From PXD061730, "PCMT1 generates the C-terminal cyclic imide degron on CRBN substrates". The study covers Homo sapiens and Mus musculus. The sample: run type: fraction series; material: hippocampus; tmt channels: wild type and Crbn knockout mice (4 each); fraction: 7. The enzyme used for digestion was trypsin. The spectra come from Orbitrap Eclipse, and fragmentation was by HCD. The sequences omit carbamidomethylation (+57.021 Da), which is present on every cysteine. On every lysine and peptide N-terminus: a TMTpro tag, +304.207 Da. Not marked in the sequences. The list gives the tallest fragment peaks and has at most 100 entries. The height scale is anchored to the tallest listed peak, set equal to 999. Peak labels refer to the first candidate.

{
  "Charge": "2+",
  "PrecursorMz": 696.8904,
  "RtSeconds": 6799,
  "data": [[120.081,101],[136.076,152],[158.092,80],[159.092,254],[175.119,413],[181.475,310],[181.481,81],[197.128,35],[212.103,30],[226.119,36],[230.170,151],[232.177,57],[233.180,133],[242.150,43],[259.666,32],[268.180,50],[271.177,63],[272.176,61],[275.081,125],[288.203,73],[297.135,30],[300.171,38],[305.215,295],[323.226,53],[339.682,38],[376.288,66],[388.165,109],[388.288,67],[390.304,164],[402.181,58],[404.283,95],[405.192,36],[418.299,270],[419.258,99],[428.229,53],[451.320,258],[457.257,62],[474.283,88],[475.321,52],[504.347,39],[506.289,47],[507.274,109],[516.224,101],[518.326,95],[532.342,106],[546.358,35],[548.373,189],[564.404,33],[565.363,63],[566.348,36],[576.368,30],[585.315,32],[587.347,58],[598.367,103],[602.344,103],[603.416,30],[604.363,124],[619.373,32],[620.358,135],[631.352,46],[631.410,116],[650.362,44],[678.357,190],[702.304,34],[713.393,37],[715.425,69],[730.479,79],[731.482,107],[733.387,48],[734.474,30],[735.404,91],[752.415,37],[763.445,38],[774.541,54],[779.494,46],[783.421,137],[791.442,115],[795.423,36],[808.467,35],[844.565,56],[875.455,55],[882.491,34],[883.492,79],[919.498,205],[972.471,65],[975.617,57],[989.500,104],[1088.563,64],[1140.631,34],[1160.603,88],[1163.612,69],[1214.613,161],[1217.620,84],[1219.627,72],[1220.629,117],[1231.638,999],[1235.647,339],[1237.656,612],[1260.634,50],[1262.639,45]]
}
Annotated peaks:
175.119  y1+
288.203  y2+
474.283  y3+
602.344  y4+
715.425  y5+
875.455  y6+
989.500  y7+
404.283  b1+
518.326  b2+
678.357  b3+
791.442  b4+
919.498  b5+
158.092  y1-NH3+
271.177  y2-NH3+
457.257  y3-NH3+
585.315  y4-NH3+
972.471  y7-NH3+
376.288  a1+
650.362  a3+
763.445  a4+
388.165  int NCL
402.181  int CLQ
428.229  int LQW
516.224  int NCLQ
159.092  imm W
305.215  tag ion
Ranking:
- VNCLQWIR	99%
PTMs: only the fixed ones | Formula: C56[13C]7H102N16[15N]2O15S | Precursor mass error: -0.4 ppm | Explained intensity: 28% | Bond coverage: 7 of 7 | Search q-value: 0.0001 | Precursor neutral mass: 1391.766 Da | Residues whose order the peaks leave open: none